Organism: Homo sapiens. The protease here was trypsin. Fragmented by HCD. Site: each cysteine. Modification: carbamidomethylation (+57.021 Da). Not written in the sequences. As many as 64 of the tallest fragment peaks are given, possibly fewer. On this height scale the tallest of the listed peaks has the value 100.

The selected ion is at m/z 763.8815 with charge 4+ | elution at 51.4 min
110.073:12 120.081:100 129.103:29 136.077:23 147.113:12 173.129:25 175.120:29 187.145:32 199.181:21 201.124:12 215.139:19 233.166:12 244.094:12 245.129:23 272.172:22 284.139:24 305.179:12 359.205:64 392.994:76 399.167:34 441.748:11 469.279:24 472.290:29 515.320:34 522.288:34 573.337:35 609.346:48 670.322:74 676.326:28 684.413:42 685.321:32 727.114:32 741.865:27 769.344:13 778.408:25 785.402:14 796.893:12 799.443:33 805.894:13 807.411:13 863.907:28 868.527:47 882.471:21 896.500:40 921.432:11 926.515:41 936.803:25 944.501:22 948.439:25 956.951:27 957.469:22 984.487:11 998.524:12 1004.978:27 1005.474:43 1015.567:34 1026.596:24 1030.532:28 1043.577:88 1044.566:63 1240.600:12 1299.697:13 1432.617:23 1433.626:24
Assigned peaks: 110.073: Imm-H; 120.081: Imm-F; 173.129: IS-CO internal; 175.120: y_1; 201.124: IS internal; 244.094: DQ internal; 245.129: b_2; 272.172: y_2; 284.139: PW internal; 305.179: y_5++; 359.205: y_3; 399.167: PWD internal; 441.748: y_8++; 472.290: y_4; 522.288: b_9++; 609.346: y_5; 670.322: y_17+++; 676.326: y_12-H2O++; 685.321: y_12++; 741.865: y_13++; 778.408: y_7-NH3; 785.402: b_13++; 796.893: y_14-H2O++; 805.894: y_14++; 882.471: y_8; 944.501: b_8; 1004.978: y_17++; 1005.474: y_17++ isotope; 1043.577: b_9; 1240.600: y_11
Best candidate: FPDALRPFVPWDQLENEDSSVHISPR with an M+1 precursor
Match confidence: 90%
Molecular formula: C138H203N37O42
Bonds covered: 13 of 25
From protein: Exostosin-1 (EXT1, Q16394)
Protein's organism: Homo sapiens
Order not fixed by the main ion series: F1-P2, D3-F8, P10-D12, N16-D18, S19-V21